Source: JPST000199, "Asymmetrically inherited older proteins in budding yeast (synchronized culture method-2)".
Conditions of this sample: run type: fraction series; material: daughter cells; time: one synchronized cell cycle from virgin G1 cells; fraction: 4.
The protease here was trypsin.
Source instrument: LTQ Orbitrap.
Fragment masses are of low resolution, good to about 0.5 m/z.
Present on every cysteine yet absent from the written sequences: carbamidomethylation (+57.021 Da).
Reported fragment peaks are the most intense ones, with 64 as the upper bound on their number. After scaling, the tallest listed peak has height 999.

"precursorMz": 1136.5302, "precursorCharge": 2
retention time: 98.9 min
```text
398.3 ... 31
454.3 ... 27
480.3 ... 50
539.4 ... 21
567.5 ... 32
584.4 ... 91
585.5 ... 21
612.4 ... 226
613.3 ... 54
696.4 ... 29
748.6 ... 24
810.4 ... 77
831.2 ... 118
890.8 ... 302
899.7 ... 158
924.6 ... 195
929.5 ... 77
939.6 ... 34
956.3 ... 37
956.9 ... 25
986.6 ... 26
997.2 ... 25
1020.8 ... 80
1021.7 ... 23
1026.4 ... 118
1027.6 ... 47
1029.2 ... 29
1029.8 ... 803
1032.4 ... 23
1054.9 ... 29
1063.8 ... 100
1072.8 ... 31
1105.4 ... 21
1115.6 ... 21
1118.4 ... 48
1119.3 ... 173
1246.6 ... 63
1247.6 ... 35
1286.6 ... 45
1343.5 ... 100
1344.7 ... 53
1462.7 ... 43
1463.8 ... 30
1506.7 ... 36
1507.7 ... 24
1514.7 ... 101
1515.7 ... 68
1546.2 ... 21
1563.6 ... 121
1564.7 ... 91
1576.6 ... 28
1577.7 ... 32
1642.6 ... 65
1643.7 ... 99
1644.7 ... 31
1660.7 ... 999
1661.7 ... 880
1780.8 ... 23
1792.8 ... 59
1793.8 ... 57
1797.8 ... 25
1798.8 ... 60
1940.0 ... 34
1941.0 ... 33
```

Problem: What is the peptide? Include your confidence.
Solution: VDFIHPGYGFLSENSEFADK, probability 99%

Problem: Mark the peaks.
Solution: [(1660.7, "y15"), (1661.7, "y15 iso1"), (1029.8, "y18^2"), (612.4, "b5"), (899.7, "y16^2"), (1563.6, "y14"), (831.2, "y15^2"), (1026.4, "y9"), (1063.8, "b19^2"), (1343.5, "y12"), (1643.7, "y15-NH3"), (584.4, "a5"), (1564.7, "y14 iso1"), (810.4, "y7"), (929.5, "b8"), (1642.6, "y15-H2O"), (1246.6, "b11"), (1792.8, "b16"), (1793.8, "b16 iso1"), (613.3, "b5 iso1"), (1344.7, "y12 iso1"), (480.3, "y4"), (1027.6, "y9 iso1"), (1286.6, "y11"), (1462.7, "b13"), (1506.7, "y13"), (1247.6, "b11 iso1"), (1940.0, "b17"), (1941.0, "b17 iso1"), (1577.7, "b14 iso1"), (1644.7, "y15-NH3 iso1"), (1463.8, "b13 iso1"), (696.4, "y6"), (1576.6, "b14"), (986.6, "b9"), (1797.8, "y16"), (1507.7, "y13 iso1"), (1780.8, "y16-NH3"), (1105.4, "a10"), (1115.6, "b10-H2O")]

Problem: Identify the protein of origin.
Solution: Pyruvate carboxylase 1 (PYC1, P11154), residues 95 to 114; it is shared, with other genes numbering 1.

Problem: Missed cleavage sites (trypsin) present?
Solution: Missed sites: 0.

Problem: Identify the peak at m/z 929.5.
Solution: The peak at m/z 929.5 is the ion b8, which here means the first 8 residues (VDFIHPGY), charge 1+.